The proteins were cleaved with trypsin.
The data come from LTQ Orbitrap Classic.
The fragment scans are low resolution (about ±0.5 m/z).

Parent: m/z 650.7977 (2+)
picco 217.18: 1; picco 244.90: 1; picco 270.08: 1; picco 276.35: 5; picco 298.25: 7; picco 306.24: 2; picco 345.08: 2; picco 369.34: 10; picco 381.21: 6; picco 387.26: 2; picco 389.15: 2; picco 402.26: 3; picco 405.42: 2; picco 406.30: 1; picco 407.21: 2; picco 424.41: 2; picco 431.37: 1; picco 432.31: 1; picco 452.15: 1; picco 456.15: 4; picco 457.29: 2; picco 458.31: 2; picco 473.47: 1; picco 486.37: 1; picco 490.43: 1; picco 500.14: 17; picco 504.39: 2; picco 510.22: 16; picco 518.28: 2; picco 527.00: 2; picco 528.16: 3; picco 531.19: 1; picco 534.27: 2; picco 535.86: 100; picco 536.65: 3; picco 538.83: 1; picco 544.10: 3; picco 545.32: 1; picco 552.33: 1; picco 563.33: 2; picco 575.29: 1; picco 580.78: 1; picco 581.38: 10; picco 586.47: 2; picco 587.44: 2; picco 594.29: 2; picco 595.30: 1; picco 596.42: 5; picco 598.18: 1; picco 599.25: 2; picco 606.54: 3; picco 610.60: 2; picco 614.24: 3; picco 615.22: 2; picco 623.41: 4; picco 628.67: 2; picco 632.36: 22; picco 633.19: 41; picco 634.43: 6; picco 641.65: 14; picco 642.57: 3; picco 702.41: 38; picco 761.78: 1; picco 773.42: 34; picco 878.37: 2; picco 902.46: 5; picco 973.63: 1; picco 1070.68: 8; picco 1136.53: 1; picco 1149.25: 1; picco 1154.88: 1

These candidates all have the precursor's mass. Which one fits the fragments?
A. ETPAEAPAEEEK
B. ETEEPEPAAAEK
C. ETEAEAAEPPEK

ETPAEAPAEEEK, listed as A.

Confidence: 99%
Annotation:
- y2, 276.35
- y3, 405.42
- y6, 702.41
- y7, 773.42
- y8, 902.46
- y10, 1070.68
- y10(2+), 535.86
- y11(2+), 586.47
- b5, 528.16
- b6, 599.25
- b4-18, 381.21
- b5-18, 510.22
- b6-18, 581.38
- a5, 500.14
- precursor-18(2+), 641.65